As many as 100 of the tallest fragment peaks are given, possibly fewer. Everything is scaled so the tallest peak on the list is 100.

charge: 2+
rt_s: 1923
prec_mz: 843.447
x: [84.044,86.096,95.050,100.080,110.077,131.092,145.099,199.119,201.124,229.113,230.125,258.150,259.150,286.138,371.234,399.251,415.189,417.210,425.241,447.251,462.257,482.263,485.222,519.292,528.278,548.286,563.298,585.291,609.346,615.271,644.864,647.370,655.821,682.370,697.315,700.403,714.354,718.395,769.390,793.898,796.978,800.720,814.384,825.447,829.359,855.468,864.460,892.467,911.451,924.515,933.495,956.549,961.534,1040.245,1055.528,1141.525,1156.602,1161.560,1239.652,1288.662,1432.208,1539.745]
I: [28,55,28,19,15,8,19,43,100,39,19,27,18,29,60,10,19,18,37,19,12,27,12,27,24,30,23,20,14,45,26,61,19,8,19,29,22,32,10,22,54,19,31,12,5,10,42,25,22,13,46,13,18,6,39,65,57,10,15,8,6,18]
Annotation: {"447.251": "y_4", "548.286": "y_5", "647.370": "y_6", "718.395": "y_7", "855.468": "y_8", "1055.528": "y_10", "528.278": "y_10(2+)", "1156.602": "y_11", "793.898": "y_15(2+)", "229.113": "b_2", "286.138": "b_3", "1239.652": "b_12", "655.821": "b_13(2+)", "1539.745": "b_15", "700.403": "y_7-18", "519.292": "y_10-18(2+)", "714.354": "b_7-18", "201.124": "a_2", "258.150": "a_3", "84.044": "immonium E-18", "86.096": "immonium L/I"}
Candidate peptides:
1. VEGLMTTVHAVTATQK, probability 99%
Molecular formula: C72H124N20O24S
Share of listed intensity explained: 43%
Protein: Glyceraldehyde-3-phosphate dehydrogenase (410122, A0A088AHC8)
Protein's organism: Apis mellifera
Observed mass: 1684.879 Da
Peptide ends: one end was not made by the enzyme

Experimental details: Material from Apis mellifera was analysed. The sample: material: sperm; time: adult male, 2-3 weeks after emergence; method: MudPIT, strong cation exchange then C18, Agilent QTOF. The enzyme used for digestion was trypsin.